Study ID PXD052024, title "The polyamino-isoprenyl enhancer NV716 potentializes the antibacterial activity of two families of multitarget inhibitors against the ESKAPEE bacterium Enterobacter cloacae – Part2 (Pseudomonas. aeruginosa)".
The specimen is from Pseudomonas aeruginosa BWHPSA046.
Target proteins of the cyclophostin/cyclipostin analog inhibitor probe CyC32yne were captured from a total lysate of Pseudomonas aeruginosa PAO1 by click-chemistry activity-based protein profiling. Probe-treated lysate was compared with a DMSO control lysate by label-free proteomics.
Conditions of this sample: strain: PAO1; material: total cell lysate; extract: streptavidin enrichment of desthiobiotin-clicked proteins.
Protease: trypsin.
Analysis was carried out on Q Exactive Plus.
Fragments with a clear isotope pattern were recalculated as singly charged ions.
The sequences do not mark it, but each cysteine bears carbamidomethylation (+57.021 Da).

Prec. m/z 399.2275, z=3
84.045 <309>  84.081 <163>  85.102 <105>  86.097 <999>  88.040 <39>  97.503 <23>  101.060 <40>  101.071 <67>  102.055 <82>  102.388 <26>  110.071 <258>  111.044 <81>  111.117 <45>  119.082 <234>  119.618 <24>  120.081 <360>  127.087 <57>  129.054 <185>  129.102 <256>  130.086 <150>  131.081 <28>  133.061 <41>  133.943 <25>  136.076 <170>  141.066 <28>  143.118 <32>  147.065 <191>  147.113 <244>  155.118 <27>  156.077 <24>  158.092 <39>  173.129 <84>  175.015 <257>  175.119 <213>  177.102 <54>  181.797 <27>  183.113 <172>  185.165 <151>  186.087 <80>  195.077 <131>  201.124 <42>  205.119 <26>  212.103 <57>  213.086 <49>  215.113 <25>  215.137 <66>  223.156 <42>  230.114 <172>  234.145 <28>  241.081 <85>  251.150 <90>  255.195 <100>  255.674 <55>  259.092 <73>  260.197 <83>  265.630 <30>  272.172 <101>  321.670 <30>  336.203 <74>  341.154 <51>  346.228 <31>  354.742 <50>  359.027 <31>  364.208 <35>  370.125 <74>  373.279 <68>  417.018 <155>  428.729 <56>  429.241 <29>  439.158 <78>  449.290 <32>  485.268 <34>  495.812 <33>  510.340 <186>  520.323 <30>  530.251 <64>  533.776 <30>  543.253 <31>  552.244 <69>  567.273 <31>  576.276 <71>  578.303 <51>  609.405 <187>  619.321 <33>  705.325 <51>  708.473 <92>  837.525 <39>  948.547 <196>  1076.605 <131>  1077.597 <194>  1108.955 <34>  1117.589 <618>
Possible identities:
- TQEEVVHILK: 99%
Modified residues: none
Chemical formula: C53H90N14O17
Precursor error: -0.1 ppm
Protein match: Nicotinate phosphoribosyltransferase 1 (pncB1, Q9HUP4)
Taxon: Pseudomonas aeruginosa
Order taken from the database: T1-Q2
Labelled peaks:
- imm L/I, 86.10
- imm E-H2O, 84.05
- imm H, 110.07
- y1-H2O, 129.10
- y1, 147.11
- y8-H2O, 948.55
- y9-NH3, 1077.60
- y5, 609.41
- y4, 510.34
- b2, 230.11
- imm K-NH3, 84.08
- y1-NH3, 130.09
- y9-H2O, 1076.61
- y6, 708.47
- y2, 260.20
- imm E, 102.06
- int VVH, 336.20
- y3, 373.28
- imm Q, 101.07
- b2-H2O, 212.10
- y4²⁺, 255.67
- y6²⁺, 354.74
- b2-NH3, 213.09
- y7, 837.53
- int VVHI, 449.29
- y6-NH3²⁺, 346.23